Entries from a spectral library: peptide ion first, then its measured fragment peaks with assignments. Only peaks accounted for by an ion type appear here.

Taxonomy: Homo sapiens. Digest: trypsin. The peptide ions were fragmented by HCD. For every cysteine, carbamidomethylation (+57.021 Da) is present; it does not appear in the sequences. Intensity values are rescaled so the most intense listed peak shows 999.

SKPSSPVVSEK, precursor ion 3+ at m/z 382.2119
84.045 290 imm. E-18
84.082 532 imm. K-17
102.056 837 imm. E
129.103 487 y1-18
130.087 192 y1-17
147.113 381 y1
173.093 999 y3-18^2
216.135 90 b2
254.114 79 PSS-18 internal
258.145 162 y2-18
272.126 69 PSS internal
276.156 112 y2
283.651 102 b6-18^2
292.656 108 b6^2
329.693 90 y6^2
363.189 551 y3
444.247 58 y4-18
462.258 479 y4
469.242 142 b5-18
470.230 85 b5-17
487.251 222 b5
658.376 89 y6
Certainty: confident, 99%

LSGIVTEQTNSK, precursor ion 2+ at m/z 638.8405
101.072 149 imm. Q
102.056 86 imm. E
129.103 369 y1-18
130.087 147 y1-17
143.118 469 GI-28 internal
147.113 256 y1
171.113 162 GI internal
173.129 458 a2
183.113 170 b2-18
201.124 439 b2
230.151 131 a3
234.146 160 y2
240.135 684 b3-18
258.146 743 b3
343.235 645 a4
348.189 139 y3
357.215 205 SGIV internal
371.231 182 b4
449.238 263 y4
559.285 80 y5-18
560.272 121 y5-17
577.295 192 y5
706.338 276 y6
807.386 999 y7
888.443 92 y8-18
906.454 986 y8
1076.561 256 y10
1163.597 136 y11
Certainty: confident, 99%